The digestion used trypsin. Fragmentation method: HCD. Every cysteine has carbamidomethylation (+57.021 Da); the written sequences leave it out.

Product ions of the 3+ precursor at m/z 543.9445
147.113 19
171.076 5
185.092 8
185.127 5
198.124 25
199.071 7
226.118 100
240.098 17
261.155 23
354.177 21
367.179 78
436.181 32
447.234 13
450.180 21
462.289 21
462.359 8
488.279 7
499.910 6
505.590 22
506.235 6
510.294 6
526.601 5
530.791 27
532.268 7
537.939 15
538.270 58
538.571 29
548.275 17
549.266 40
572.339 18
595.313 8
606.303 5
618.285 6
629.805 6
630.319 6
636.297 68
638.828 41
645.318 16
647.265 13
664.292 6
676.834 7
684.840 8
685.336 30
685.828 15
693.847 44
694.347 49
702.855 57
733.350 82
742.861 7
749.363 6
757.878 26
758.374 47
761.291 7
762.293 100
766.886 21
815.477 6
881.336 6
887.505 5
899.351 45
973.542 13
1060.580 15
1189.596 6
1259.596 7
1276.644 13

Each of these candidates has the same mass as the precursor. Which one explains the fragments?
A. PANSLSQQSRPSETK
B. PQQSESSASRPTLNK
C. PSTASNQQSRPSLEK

PQQSESSASRPTLNK, listed as B. The counts of b and y ions that match are 2 for A, 15 for B and 3 for C.

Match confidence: confident, 99%
Labelled peaks:
- 147.113: y1
- 198.124: a2
- 226.118: b2
- 261.155: y2
- 354.177: b3
- 530.791: y10^2
- 537.939: precursor-H2O^3
- 538.270: precursor-NH3^3
- 572.339: y5
- 595.313: y11^2
- 630.319: y12-NH3^2
- 638.828: y12^2
- 685.336: b13^2
- 693.847: y13-H2O^2
- 694.347: y13-NH3^2
- 702.855: y13^2
- 733.350: b14-H2O^2
- 757.878: y14-H2O^2
- 758.374: y14-NH3^2
- 766.886: y14^2
- 815.477: y7
- 973.542: y9
- 1060.580: y10
- 1276.644: y12